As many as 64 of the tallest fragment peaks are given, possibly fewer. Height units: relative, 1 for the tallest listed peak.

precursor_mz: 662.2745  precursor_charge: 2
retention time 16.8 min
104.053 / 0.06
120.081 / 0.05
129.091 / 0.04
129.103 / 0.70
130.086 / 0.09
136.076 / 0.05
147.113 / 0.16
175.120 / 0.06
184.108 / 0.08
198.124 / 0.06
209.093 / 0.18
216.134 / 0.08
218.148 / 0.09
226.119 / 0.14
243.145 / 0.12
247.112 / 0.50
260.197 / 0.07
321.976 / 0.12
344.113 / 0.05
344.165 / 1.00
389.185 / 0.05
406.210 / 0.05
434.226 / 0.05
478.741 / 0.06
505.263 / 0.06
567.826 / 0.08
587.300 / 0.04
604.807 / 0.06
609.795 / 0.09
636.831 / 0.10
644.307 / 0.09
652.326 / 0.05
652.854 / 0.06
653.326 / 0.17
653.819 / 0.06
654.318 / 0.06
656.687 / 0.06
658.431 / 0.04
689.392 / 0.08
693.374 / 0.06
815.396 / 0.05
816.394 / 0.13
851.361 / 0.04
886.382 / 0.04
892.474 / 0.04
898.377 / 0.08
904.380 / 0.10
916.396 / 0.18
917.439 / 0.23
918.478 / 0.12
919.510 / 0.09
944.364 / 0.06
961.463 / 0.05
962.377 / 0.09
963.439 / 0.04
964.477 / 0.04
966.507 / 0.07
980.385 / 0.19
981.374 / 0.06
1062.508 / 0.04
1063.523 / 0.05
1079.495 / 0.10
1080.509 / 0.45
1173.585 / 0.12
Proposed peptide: EKDTGM(ox)GGGMPPM
Match probability: 0.40
Runners-up: EKDTGMGGGM(ox)PPM, probability 0.15
Neutral mass: 1322.534 Da
Fragment assignments (best match):
  104.053 M immonium
  247.112 y2
  344.165 y3
  962.377 b10-H2O
  980.385 b10
Likely co-fragmented peptide: NKYTYFASEAK/2 at m/z 661.33, with y1 147.113, y2 218.148, b2 243.145, b3 406.210, y4 434.226, y5 505.263, y6 652.326, y7 815.396

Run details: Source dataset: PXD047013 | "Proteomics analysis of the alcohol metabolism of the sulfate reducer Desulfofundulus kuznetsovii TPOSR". Sample from Desulfofundulus sp. TPOSR. Experimental condition: strain: TPOSR (DSM 110707); genome: GCF_011393055.1; material: cells; treatment: lactate (20 mM) as electron donor; time: mid-exponential phase. Enzymatic digestion was performed using trypsin. Note that the data were acquired on Orbitrap Exploris 480 with HCD fragmentation.